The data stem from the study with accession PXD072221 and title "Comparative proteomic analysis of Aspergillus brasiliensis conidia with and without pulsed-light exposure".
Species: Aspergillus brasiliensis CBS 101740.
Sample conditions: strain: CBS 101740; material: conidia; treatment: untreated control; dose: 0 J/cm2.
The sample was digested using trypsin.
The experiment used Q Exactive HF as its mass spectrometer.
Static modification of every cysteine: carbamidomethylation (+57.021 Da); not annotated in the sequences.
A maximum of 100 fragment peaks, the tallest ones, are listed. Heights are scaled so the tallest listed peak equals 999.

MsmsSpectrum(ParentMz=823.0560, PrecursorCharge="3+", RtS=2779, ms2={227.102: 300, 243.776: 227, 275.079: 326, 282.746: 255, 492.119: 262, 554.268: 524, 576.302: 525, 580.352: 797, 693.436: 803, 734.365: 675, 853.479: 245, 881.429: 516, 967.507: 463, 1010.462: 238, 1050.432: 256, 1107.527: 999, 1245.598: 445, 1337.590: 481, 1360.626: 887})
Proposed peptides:
* GGRPIVICNYDDPEFSAAQTEK [high]
PTMs: only the fixed ones
Explained intensity: 89%
Bonds covered: 11 of 21
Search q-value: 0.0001
From protein: glutamine--fructose-6-phosphate transaminase (isomerizing) (ASPBRDRAFT_208488, A0A1L9UGQ4)
Precursor neutral mass: 2466.146 Da
Peak assignments:
- y10, 1107.527
- b12, 1360.626
- b7, 693.436
- b6, 580.352
- y7, 734.365
- y5, 576.302
- y10^2, 554.268
- y8, 881.429
- y12, 1337.590
- b9, 967.507
- b11, 1245.598
- int(CN), 275.079
- int(PE), 227.102
- b8, 853.479
- y9, 1010.462